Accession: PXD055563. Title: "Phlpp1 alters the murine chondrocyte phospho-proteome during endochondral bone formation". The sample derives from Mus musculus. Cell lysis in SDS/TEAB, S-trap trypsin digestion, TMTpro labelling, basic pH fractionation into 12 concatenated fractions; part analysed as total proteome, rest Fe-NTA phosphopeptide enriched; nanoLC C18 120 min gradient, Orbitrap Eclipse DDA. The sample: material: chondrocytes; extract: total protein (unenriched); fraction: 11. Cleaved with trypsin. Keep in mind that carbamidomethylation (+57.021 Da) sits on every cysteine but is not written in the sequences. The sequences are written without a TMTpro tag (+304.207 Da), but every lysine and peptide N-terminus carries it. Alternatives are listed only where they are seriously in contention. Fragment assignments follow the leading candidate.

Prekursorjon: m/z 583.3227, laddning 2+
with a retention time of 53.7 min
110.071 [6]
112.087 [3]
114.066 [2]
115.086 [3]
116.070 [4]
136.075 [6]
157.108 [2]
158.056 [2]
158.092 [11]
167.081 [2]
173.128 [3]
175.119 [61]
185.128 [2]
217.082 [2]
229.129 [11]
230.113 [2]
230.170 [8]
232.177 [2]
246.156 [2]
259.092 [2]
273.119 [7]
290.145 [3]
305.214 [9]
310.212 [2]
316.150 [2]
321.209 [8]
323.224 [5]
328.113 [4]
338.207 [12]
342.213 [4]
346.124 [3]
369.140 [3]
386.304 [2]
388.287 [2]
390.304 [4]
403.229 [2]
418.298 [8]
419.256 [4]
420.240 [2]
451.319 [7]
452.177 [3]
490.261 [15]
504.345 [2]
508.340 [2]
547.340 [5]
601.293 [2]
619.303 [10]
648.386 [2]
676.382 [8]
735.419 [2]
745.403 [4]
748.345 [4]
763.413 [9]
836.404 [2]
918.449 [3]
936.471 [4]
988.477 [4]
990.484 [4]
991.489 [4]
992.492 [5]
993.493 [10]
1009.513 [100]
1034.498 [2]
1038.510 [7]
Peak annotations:
175.119 → y1 +R
290.145 → y2 +D
403.229 → y3 +I
490.261 → y4 +S
619.303 → y5 +E
748.345 → y6 +E
418.298 → b1 +I
547.340 → b2 +E
676.382 → b3 +E
763.413 → b4 +S
157.108 → y1-H2O
158.092 → y1-NH3
273.119 → y2-NH3
601.293 → y5-H2O
745.403 → b4-H2O
390.304 → a1
648.386 → a3
735.419 → a4
316.150 → SID internal
328.113 → EES-H2O internal
346.124 → EES internal
112.087 → immonium R-NH3
305.214 → whole tag
Top candidate: IEESIDR (fairly high, 95%)
Mass error: -0.2 ppm; Explained intensity: 41%; Bonds covered: 6 of 6